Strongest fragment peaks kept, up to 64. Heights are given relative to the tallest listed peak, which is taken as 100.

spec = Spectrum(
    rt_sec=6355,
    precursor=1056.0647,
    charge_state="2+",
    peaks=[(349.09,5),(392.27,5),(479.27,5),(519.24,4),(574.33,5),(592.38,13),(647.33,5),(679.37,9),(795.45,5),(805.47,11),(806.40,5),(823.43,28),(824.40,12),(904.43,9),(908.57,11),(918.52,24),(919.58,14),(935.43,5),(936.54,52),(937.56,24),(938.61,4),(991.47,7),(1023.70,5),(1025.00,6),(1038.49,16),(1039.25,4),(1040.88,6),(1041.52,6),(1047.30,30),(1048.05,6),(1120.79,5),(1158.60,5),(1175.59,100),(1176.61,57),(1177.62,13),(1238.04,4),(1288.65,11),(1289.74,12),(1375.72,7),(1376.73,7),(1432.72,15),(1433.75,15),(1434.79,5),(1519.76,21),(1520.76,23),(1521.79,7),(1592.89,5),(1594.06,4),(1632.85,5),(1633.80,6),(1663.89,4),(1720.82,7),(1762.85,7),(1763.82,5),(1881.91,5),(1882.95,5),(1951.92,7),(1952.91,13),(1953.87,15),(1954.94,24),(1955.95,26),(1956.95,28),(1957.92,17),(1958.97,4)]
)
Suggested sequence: [TMTpro]-SSISGSLPSSGSLQAVSSR (confident)
Mods: a TMTpro tag on the N-terminus | Chemical formula: C81[13C]7H152N24[15N]2O33 | Calculated mass: 2110.1191 Da | Error: -2.0 ppm | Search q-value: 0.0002 | Organism: Homo sapiens | Order not shown by the fragments: P8-S9, G11-L13, S17-R19
Peak assignments: y3 (349.09), b1 (392.27), b2 (479.27), y5 (519.24), b3-H2O (574.33), b3 (592.38), y6 (647.33), b4 (679.37), a6 (795.45), b6-H2O (805.47), b6 (823.43), b6 13C (824.40), y9 (904.43), a7 (908.57), b7-H2O (918.52), b7-H2O 13C (919.58), b7 (936.54), b7 13C (937.56), y10 (991.47), prec-H2O²⁺ (1047.30), b9 (1120.79), y12-NH3 (1158.60), y12 (1175.59), y12 13C (1176.61), y13 (1288.65), y14 (1375.72), y14 13C (1376.73), y15 (1432.72), y15 13C (1433.75), y16 (1519.76), y16 13C (1520.76), b14 (1592.89), b14 13C (1594.06), y17 (1632.85), y17 13C (1633.80), b15 (1663.89), b16 (1762.85), b16 13C (1763.82)

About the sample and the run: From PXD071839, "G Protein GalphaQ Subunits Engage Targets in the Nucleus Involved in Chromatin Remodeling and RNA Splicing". Source species: Homo sapiens. Conditions of this sample: strain: HEK293A; material: cells; extract: streptavidin pulldown of biotinylated proteins; multiplexed conditions: Galphaq(Q209L)-TurboID, Galphaq(wild type)-TurboID, TurboID-CaaX control. Digestion of the proteins employed trypsin. Instrument = Orbitrap Fusion; fragmentation = CID. Fragments were measured at unit resolution, so match them within 0.5 m/z.